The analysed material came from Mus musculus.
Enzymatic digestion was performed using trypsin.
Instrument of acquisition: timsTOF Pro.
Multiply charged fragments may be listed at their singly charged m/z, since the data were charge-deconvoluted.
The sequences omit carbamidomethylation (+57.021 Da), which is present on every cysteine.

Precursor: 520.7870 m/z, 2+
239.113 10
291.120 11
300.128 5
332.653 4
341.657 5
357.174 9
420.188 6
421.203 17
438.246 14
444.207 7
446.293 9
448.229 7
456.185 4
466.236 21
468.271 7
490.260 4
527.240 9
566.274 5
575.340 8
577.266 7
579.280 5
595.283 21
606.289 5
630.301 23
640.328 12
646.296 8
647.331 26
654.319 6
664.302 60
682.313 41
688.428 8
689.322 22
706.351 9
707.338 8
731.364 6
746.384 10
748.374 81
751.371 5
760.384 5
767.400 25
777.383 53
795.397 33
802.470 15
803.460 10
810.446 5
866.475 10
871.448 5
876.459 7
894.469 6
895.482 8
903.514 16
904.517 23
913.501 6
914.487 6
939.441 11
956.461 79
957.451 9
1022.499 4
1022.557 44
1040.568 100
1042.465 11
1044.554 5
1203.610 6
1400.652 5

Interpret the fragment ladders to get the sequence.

Neutral precursor mass: 1039.559 Da, from m/z 520.7870 at charge 2+.

y ions in order from the C-terminus, measured from water plus a proton (19.018):
y(n) 446.293: +427.275 = a gap that this step does not resolve
y(n) 575.340: +129.047 = E
y(n) 688.428: +113.088 = L/I
y(n) 802.470: +114.042 = N
y(n) 903.514: +101.044 = T
Difference between MH+ and the last y ion: 137.05 = H

b series read N-terminus first; origin at a proton (1.007):
b2 239.113: +238.106 = tentatively H + T, order unknown
b4 466.236: +227.123 = tentatively A + R, or L/I + N, or Q + V, order unknown
b5 595.283: +129.047 = E
b6 682.313: +87.030 = S
b7 795.397: +113.084 = L/I
b8 894.469: +99.072 = V
Last b -> MH+ - H2O (whole peptide): 128.09 = K

Spectrum assigned to HTNIESLVK (calc. 1039.566 Da). Telling L from I takes more than these masses.

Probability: 0.99
Annotated peaks: 239.11 is b2+ | 332.65 is b6-H2O++ | 341.66 is b6++ | 357.17 is internal-NIE | 438.25 is a4+ | 444.21 is internal-NIES | 446.29 is y4+ | 448.23 is b4-H2O+ | 466.24 is b4+ | 575.34 is y5+ | 577.27 is b5-H2O+ | 595.28 is b5+ | 654.32 is a6+ | 664.30 is b6-H2O+ | 682.31 is b6+ | 688.43 is y6+ | 767.40 is a7+ | 777.38 is b7-H2O+ | 795.40 is b7+ | 802.47 is y7+ | 866.48 is a8+ | 876.46 is b8-H2O+ | 894.47 is b8+ | 903.51 is y8+ | 1040.57 is prec+